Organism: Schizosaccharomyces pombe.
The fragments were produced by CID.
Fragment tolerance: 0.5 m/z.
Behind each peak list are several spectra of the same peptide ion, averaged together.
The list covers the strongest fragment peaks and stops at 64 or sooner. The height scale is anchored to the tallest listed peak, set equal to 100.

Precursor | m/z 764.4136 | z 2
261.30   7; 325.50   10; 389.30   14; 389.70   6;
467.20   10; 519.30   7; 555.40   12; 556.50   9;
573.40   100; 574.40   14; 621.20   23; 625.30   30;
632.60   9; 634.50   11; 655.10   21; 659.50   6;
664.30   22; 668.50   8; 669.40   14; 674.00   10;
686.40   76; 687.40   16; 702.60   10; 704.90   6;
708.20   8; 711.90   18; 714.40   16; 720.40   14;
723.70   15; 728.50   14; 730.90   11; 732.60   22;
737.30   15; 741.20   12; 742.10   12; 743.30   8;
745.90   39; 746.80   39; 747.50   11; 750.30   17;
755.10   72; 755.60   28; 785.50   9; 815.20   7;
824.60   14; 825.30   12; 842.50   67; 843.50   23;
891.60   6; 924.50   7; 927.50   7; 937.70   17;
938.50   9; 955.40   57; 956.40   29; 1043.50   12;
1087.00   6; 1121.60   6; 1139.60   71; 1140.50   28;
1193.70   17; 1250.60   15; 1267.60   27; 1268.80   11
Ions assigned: {"389.30": "b3", "555.40": "b5-H2O or y5-H2O", "573.40": "y5 or b5", "634.50": "y12(2+)", "669.40": "b6-NH3 or y6-NH3", "686.40": "y6 or b6", "708.20": "y13(2+)", "755.10": "parent-H2O(2+)", "785.50": "y7", "842.50": "y8", "843.50": "y8+i", "927.50": "a9", "955.40": "y9 or b9", "1121.60": "y11-H2O", "1139.60": "y11", "1140.50": "y11+i", "1250.60": "b12-NH3 or y12-NH3", "1267.60": "b12 or y12"}
Proposed sequence: LM[Oxidation]QPSLGVLPNTNK
Confidence: 0.99
Modified residues: oxidation on M2
Formula: C66H114N18O21S
Explained intensity: 48%
Bond coverage: 5 of 13